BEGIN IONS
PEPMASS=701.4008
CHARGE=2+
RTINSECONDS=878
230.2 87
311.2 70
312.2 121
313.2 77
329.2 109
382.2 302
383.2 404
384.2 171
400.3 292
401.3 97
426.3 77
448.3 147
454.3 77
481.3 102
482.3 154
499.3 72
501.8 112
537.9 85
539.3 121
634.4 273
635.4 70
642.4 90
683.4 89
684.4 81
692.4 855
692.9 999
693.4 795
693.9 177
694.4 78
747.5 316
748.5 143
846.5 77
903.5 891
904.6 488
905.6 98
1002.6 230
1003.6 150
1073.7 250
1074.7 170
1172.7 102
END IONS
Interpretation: QTVAVGVIK[Carboxymethyl]SVDK
Confidence in the match: 0.75
Other possibilities: other, 0.25
Neutral mass: 1400.787 Da
Peaks accounted for: 230.2: b2; 311.2: b3-H2O; 312.2: b3-NH3; 329.2: b3; 382.2: b4-H2O; 383.2: b4-NH3; 400.3: b4; 401.3: b4 M+1; 448.3: y4; 481.3: b5-H2O; 482.3: b5-NH3; 499.3: b5; 501.8: y9 2+; 539.3: b6-NH3; 634.4: y5; 635.4: y5 M+1; 692.4: precursor-H2O 2+; 747.5: y6; 748.5: y6 M+1; 846.5: y7; 903.5: y8; 904.6: y8 M+1; 1002.6: y9; 1003.6: y9 M+1; 1073.7: y10; 1074.7: y10 M+1; 1172.7: y11

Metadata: The sample analysed here came from Saccharomyces cerevisiae. The sample: strain: BY4741; material: isolated vacuoles; genotype: vps35 deletion; time: stationary phase. The protease here was trypsin. Fragments were measured at unit resolution, so match them within 0.5 m/z.